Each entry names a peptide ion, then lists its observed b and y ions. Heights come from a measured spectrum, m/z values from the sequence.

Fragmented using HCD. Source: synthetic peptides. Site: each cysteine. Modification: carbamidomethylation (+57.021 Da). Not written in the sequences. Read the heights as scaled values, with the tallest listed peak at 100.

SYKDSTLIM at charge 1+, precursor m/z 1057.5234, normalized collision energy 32
251.103 10 b2
263.142 5 y2
379.198 14 b3
494.225 100 b4
581.257 38 b5
682.304 37 b6
795.388 83 b7
807.428 16 y7
908.472 43 b8

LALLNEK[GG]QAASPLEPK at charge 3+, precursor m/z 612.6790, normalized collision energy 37
147.113 12 y1
185.128 62 b2
244.166 100 y2
292.176 7 y5^2
298.213 22 b3
371.211 8 y7^2
373.208 9 y3
583.345 43 y5
591.828 3 y10^2
654.382 3 b6
670.377 28 y6
713.370 3 y12^2
741.414 25 y7
769.912 3 y13^2
812.451 35 y8
940.510 26 y9
1182.648 6 y10
1311.690 3 y11
1425.733 3 y12

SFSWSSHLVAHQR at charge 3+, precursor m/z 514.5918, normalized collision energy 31
175.119 14 y1
235.108 33 b2
303.178 5 y2
322.140 7 b3
430.746 14 y7^2
440.236 11 y3
474.262 11 y8^2
511.274 30 y4
517.778 40 y9^2
610.342 32 y5
610.818 32 y10^2
654.334 100 y11^2
723.426 21 y6
727.868 5 y12^2
860.485 9 y7
932.426 2 b8
947.517 7 y8
1034.549 9 y9